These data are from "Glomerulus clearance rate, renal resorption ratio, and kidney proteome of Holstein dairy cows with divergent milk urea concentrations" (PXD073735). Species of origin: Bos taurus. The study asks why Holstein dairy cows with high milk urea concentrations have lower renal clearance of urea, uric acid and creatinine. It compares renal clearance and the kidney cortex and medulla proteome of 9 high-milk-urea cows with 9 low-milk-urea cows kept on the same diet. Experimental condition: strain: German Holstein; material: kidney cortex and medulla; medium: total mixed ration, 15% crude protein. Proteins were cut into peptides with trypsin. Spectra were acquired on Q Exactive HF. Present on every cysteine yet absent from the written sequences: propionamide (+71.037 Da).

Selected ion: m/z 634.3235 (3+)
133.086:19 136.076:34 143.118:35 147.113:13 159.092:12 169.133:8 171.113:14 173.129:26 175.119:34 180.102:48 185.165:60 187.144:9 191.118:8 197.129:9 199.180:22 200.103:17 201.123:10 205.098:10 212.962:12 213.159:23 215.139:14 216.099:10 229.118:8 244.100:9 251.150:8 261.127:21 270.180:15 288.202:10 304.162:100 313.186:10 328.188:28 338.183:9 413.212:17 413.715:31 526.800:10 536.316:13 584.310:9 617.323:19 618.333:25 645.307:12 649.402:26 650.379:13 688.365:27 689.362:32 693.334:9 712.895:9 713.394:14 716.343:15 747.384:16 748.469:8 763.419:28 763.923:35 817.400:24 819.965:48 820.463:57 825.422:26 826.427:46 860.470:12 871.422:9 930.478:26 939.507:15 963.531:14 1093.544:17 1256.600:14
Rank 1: VIGFVEYYLTAFHEGR
Probability correct: 99%
Monoisotopic mass: 1899.9519 Da
Explained intensity: 25%
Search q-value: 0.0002
From protein: Oxysterol-binding protein (OSBPL10, F1MFD9)
Observed mass: 1899.949 Da
Ion assignments:
133.086 19 none
136.076 34 Imm-Y
143.118 35 none
147.113 13 none
159.092 12 none
169.133 8 none
171.113 14 none
173.129 26 none
175.119 34 y1+
180.102 48 none
185.165 60 a2+
187.144 9 none
191.118 8 none
197.129 9 none
199.180 22 none
200.103 17 none
201.123 10 none
205.098 10 none
212.962 12 none
213.159 23 b2+
215.139 14 none
216.099 10 none
229.118 8 none
244.100 9 none
251.150 8 none
261.127 21 none
270.180 15 b3+
288.202 10 none
304.162 100 none
313.186 10 none
328.188 28 none
338.183 9 none
413.212 17 none
413.715 31 none
526.800 10 none
536.316 13 none
584.310 9 none
617.323 19 none
618.333 25 none
645.307 12 y5+
649.402 26 none
650.379 13 none
688.365 27 none
689.362 32 none
693.334 9 y11++
712.895 9 none
713.394 14 none
716.343 15 y6+
747.384 16 none
748.469 8 none
763.419 28 none
763.923 35 none
817.400 24 y7+
819.965 48 none
820.463 57 none
825.422 26 none
826.427 46 b14-H2O++
860.470 12 none
871.422 9 none
930.478 26 y8+
939.507 15 none
963.531 14 none
1093.544 17 y9+
1256.600 14 y10+